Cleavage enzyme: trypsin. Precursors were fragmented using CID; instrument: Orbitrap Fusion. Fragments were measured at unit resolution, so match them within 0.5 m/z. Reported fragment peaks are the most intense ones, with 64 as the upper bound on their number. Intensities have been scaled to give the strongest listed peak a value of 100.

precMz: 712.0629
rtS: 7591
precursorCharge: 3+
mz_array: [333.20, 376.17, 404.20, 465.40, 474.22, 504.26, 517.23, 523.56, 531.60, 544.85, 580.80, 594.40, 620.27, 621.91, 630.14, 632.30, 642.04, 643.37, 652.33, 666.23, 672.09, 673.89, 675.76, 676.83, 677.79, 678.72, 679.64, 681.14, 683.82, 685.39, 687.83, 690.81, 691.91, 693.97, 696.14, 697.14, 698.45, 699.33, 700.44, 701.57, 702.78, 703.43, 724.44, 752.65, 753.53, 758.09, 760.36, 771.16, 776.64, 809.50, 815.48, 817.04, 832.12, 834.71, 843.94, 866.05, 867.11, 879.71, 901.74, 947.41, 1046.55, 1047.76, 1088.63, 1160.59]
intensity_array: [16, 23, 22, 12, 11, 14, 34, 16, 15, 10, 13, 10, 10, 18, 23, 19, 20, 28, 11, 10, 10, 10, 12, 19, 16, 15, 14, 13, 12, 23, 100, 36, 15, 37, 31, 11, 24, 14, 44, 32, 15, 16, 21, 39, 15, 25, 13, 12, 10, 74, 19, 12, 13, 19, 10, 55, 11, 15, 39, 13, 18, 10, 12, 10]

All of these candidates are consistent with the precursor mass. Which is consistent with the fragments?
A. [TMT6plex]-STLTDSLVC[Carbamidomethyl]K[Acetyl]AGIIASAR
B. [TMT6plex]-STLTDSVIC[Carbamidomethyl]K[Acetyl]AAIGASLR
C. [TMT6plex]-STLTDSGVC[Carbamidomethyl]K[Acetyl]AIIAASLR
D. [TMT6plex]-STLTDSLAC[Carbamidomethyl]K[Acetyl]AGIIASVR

Answer A: [TMT6plex]-STLTDSLVC[Carbamidomethyl]K[Acetyl]AGIIASAR.

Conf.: 99%
Annotated peaks: 333.20 (y3), 404.20 (y4), 517.23 (y5), 544.85 (y10²⁺), 594.40 (y11²⁺), 630.14 (y6), 632.30 (b4), 724.44 (b11²⁺), 752.65 (b12²⁺), 809.50 (b13²⁺), 866.05 (b14²⁺), 901.74 (b15²⁺), 947.41 (b7), 1046.55 (b8), 1088.63 (y10)